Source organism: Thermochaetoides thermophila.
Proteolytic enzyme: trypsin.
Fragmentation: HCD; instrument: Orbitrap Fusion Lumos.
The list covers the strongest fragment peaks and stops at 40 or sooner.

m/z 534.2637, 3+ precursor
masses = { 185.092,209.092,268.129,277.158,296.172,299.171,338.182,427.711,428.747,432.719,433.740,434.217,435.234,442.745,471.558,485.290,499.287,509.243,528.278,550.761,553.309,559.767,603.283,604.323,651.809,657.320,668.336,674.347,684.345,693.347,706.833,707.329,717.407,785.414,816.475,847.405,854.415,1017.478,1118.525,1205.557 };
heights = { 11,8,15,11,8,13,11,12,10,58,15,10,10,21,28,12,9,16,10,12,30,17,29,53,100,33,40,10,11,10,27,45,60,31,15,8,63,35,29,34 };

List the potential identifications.
GLQPSTYWDSKYR (very strong)

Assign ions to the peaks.
185.092  int(PS)
277.158  y4²⁺
299.171  b3
338.182  y2
427.711  y6²⁺
509.243  y7²⁺
550.761  y8-H2O²⁺
553.309  y4
559.767  y8²⁺
603.283  y9²⁺
651.809  y10²⁺
668.336  y5
706.833  y11-H2O²⁺
707.329  y11-NH3²⁺
854.415  y6
1017.478  y7
1118.525  y8
1205.557  y9